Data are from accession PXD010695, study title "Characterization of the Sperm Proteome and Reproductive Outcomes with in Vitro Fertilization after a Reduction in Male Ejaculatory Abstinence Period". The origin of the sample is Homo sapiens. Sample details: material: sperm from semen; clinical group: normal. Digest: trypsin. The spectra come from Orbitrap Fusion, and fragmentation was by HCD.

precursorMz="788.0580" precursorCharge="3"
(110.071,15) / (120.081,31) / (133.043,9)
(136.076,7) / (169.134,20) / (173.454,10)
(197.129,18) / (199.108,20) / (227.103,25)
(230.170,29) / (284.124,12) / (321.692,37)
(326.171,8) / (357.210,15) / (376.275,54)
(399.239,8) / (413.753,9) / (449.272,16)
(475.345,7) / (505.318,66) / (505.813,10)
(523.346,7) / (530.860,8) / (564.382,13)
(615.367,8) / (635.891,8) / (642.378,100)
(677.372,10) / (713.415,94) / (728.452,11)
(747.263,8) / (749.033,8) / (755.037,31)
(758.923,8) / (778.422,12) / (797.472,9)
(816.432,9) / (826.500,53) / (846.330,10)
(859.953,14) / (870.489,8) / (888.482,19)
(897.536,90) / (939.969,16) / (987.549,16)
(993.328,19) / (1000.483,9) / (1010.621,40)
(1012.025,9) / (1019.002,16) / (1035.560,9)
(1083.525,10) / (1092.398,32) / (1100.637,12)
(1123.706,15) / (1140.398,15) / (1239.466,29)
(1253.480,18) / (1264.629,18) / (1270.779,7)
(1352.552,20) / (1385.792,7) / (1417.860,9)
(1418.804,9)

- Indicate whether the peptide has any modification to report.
  Yes, the peptide has carbamidomethylation on C6 and a TMT 6/10/11-plex tag on K19.

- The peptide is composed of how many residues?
  The peptide is 19 residues long.

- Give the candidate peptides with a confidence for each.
  VPEGTC[+57.0215]SDMDFLIALAHEK[+229.1629]
Chance of being right: 0.99

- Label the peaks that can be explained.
  642.38 -> y3+, 713.42 -> y4+, 897.54 -> y6+, 505.32 -> y2+, 376.28 -> y1+, 826.50 -> y5+, 1010.62 -> y7+, 321.69 -> y3++, 1092.40 -> b10+, 755.04 -> y18+++, 120.08 -> immonium F, 1239.47 -> b11+, 230.17 -> whole tag, 227.10 -> int(PE), 1352.55 -> b12+, 199.11 -> int(PE-CO), 169.13 -> a2+, 197.13 -> b2+, 1019.00 -> y16++, 449.27 -> y6++, 939.97 -> y14++, 110.07 -> immonium H, 357.21 -> y4++, 1123.71 -> y8+, 859.95 -> y13++, 284.12 -> int(PEG), 846.33 -> b8+, 505.81 -> y7++, 1083.53 -> y17++, 413.75 -> y5++, 133.04 -> immonium C(cam), 816.43 -> y12++, 326.17 -> b3+, 635.89 -> y9++, 758.92 -> y11++, 1270.78 -> y9+, 1385.79 -> y10+